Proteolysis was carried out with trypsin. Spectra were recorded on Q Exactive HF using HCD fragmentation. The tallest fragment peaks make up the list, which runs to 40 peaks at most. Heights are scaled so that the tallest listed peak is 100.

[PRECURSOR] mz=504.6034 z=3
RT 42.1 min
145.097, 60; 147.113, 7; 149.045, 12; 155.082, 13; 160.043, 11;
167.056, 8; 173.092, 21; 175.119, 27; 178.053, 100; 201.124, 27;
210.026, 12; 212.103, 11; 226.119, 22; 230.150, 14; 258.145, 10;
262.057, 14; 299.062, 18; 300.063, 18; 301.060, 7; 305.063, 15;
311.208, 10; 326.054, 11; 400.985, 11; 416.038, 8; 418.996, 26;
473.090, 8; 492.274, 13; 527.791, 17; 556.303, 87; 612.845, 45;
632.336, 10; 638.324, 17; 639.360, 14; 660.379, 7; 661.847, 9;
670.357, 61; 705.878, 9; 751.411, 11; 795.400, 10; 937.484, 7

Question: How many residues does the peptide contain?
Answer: The peptide has 15 residues.

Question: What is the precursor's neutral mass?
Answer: 1510.788 Da, calculated as (m/z − 1.00728) × 3.

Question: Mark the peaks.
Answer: 556.303 = y11^2, 670.357 = y13^2, 145.097 = a2, 612.845 = y12^2, 175.119 = y1, 226.119 = QP internal, 173.092 = b2, 527.791 = y10^2, 639.360 = y5-17, 492.274 = y9^2, 155.082 = b2-18, 661.847 = y13-17^2, 705.878 = y14^2

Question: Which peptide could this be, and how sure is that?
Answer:
#1 TAN[+0.9840]LGAGAAQPLRDR - 99%

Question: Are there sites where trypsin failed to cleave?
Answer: Missed sites: 1, after R13.

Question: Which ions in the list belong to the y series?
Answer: y1, y9, y10, y11, y12, y13 and y14.

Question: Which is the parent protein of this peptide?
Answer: Apolipoprotein E (Apoe, P08226), residues 202 to 216.

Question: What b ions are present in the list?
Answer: b2.